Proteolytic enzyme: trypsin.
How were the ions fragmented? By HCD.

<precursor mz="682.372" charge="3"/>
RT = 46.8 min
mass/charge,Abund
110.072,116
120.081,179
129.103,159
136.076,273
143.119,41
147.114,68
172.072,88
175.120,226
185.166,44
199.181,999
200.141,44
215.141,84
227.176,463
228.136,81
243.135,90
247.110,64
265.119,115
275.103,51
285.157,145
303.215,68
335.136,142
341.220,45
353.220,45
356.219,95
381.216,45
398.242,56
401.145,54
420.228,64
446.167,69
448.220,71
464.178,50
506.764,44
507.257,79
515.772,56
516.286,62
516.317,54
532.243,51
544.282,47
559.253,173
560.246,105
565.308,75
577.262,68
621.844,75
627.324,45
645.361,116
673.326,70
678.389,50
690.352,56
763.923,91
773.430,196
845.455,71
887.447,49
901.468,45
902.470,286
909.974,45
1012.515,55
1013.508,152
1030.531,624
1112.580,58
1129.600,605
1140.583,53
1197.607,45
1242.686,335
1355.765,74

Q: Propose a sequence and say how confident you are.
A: LLEYGNLLVQEQENVKR
How sure: near certain, 99%
Not ruled out: none

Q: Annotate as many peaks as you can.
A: 175.12 y1 | 303.22 y2 | 773.43 y6 | 902.47 y7 | 1030.53 y8 | 515.77 y8^2 | 1129.60 y9 | 565.31 y9^2 | 1242.69 y10 | 621.84 y10^2 | 1355.77 y11 | 678.39 y11^2 | 763.92 y13^2 | 845.46 y14^2 | 909.97 y15^2 | 227.18 b2 | 356.22 b3 | 690.35 b6 | 1012.52 y8-H2O | 1013.51 y8-NH3 | 506.76 y8-H2O^2 | 507.26 y8-NH3^2 | 1112.58 y9-NH3 | 901.47 y15-NH3^2 | 673.33 b6-NH3 | 199.18 a2 | 172.07 int. GN | 200.14 int. NL-CO | 215.14 int. LE-CO | 228.14 int. NL | 243.14 int. LE | 285.16 int. GNL | 335.14 int. YGN | 341.22 int. NLL | 398.24 int. GNLL | 448.22 int. YGNL | 464.18 int. EYGN | 136.08 immonium Y

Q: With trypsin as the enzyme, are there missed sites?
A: No cut occurred after K16, so the count is 1.

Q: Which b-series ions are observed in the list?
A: b2, b3 and b6.